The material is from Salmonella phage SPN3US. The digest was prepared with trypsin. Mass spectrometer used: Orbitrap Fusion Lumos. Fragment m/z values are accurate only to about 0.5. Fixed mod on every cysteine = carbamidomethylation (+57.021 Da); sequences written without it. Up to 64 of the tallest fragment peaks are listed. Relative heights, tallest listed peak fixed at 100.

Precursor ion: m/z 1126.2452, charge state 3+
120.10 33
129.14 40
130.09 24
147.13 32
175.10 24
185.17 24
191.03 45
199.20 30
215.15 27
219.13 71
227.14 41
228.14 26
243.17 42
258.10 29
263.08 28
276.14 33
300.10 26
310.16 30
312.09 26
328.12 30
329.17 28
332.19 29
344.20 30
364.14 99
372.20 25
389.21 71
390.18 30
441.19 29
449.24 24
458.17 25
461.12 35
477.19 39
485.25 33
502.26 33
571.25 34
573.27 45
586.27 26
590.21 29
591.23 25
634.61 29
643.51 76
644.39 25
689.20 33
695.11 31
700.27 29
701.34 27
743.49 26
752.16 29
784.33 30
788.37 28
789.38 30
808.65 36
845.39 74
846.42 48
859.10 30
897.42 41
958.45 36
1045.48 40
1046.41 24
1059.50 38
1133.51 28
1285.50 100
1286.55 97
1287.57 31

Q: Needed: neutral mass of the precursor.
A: From (m/z − 1.00728) × 3 we get 3375.714 Da.

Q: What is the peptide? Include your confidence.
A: {"AFLEEVDKLSQQNITM[Oxidation]DLPETLGSQAILEK": "99%"}

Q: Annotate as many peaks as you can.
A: 120.10 [immonium F] | 147.13 [y1] | 191.03 [a2] | 219.13 [b2] | 258.10 [y2-H2O] | 276.14 [y2] | 332.19 [b3] | 372.20 [y3-NH3] | 389.21 [y3] | 461.12 [b4] | 502.26 [y4] | 573.27 [y5] | 590.21 [b5] | 643.51 [y12++] | 689.20 [b6] | 701.34 [y6] | 788.37 [y7] | 845.39 [y8] | 846.42 [y8 M+1] | 859.10 [b15++] | 958.45 [y9] | 1045.48 [b9] | 1059.50 [y10] | 1285.50 [y12] | 1286.55 [y12 M+1]

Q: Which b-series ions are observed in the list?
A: b2, b3, b4, b5, b6, b9 and b15.

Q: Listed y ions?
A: y1, y2, y3, y4, y5, y6, y7, y8, y9, y10 and y12.